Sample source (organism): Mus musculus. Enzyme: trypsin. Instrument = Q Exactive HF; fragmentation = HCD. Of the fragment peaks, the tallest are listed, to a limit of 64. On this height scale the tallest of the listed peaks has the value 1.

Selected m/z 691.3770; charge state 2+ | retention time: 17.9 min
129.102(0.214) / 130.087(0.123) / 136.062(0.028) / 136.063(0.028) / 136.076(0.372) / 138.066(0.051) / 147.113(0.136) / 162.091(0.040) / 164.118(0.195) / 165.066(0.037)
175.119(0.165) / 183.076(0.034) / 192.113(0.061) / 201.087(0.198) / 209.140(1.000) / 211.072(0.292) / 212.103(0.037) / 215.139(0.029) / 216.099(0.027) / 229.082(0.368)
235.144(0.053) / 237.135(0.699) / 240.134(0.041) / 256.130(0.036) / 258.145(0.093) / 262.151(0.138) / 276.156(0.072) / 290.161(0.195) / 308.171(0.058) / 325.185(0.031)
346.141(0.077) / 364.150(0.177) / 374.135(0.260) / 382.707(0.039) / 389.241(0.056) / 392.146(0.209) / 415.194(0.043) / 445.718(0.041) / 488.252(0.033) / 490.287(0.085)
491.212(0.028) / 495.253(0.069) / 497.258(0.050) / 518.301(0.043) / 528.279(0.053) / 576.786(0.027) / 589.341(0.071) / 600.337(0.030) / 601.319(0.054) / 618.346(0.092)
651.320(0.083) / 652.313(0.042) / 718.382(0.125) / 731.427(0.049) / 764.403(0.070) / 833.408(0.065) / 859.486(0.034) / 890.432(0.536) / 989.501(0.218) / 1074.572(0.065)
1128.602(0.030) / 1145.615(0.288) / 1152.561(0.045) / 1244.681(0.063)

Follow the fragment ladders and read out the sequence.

Charge 2+ and m/z 691.3770 put the neutral mass of the precursor at 1380.739 Da.

Start at 19.018 (water plus a proton) and follow the y series from the C-terminus:
y1 147.113: +128.095 = K
y2 276.156: +129.043 = E
y3 389.241: +113.085 = L/I
y4 490.287: +101.046 = T
y5 618.346: +128.059 = Q
y6 731.427: +113.081 = L/I
y7 859.486: +128.059 = Q
y9 1074.572: +215.086 = possibly N + T, or Q + S (order not shown)
y10 1145.615: +71.043 = A
y11 1244.681: +99.066 = V
Going from the last y ion to the whole peptide (MH+): 137.07 = H

Series: b; read from: N-terminus; start: a proton (1.007):
b2 237.135: +236.128 = possibly H + V (order not shown)
b3 308.171: +71.036 = A
b? 651.320: +343.149 = a gap, not read here
b? 764.403: +113.083 = L/I

Reading, N- to C-terminus: HVA<gap 215.086>QLQTLEK (unresolved stretches are given as masses). Mass does not tell L from I, so L stands for either.

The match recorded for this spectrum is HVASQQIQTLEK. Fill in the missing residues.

215.086: SQ, 215.091 by calculation
Its calculated mass is 1380.736 Da, and the precursor gives 1380.739.

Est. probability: 99%
Interpreted peaks: a2+ 209.140, b2+ 237.135, y10+ 1145.615, y1-H2O+ 129.102, b3-H2O+ 290.161, y1+ 147.113, y1-NH3+ 130.087, y2-H2O+ 258.145, y5+ 618.346, y4+ 490.287, b6+ 651.320, y2+ 276.156, b7+ 764.403, y9+ 1074.572, y11+ 1244.681, b3+ 308.171, y3+ 389.241, y5-NH3+ 601.319, b9++ 497.258, y6+ 731.427, int ASQQ 415.194, b7++ 382.707, y7+ 859.486, b9-H2O++ 488.252, y5-H2O+ 600.337, int TL 215.139, int SQ 216.099